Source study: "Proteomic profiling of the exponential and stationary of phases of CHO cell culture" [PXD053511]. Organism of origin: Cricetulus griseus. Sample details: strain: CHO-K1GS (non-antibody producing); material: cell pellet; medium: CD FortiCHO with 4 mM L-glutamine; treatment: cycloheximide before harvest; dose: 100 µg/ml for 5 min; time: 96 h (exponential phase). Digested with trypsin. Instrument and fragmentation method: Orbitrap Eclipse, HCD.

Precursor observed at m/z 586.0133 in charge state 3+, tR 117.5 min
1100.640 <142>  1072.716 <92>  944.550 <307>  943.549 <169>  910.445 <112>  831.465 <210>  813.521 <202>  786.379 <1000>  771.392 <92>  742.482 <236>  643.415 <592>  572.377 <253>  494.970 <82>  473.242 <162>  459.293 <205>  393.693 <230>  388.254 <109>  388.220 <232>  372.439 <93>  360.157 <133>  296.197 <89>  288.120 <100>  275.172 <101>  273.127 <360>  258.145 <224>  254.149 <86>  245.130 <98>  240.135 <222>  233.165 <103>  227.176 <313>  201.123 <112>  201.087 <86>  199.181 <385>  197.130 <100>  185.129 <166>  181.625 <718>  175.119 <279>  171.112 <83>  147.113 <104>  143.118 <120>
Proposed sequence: GSLLTALSAEAVALALQK (confidence 0.99)
Modified residues: none
Elemental formula: C78H138N20O25
Monoisotopic mass: 1755.0142 Da
Bond coverage: 10 of 17
Precursor neutral mass: 1755.018 Da
Peaks accounted for: y1 (147.113), b3-H2O (240.135), b3 (258.145), y2 (275.172), int(SAE) (288.120), y3 (388.254), y4 (459.293), y5 (572.377), y6 (643.415), y7 (742.482), y8 (813.521), y11 (1100.640)